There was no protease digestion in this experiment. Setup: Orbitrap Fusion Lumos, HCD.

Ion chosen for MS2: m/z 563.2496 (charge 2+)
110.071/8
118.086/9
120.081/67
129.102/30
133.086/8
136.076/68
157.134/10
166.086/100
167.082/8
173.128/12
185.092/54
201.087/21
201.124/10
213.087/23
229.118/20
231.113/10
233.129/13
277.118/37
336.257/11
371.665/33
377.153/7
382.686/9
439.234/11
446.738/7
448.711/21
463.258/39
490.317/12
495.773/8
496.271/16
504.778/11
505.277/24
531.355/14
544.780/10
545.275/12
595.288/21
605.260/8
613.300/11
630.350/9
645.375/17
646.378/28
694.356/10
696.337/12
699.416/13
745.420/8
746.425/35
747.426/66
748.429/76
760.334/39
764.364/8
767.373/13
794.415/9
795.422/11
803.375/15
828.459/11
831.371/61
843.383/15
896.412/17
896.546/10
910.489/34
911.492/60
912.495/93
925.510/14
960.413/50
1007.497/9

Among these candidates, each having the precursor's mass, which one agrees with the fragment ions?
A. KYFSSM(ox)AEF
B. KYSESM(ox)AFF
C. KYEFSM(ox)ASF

A, KYFSSM(ox)AEF. Matched b and y ion counts: 6 for A, 3 for B and 2 for C.

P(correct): 0.99
Peak labels:
120.081	imm. F
136.076	imm. Y
166.086	y1
277.118	y2-18
371.665	b6-18^2
439.234	b3
595.288	b5-18
613.300	b5
696.337	b6-64
760.334	b6
767.373	b7-64
803.375	a7
831.371	b7
896.412	b8-64
960.413	b8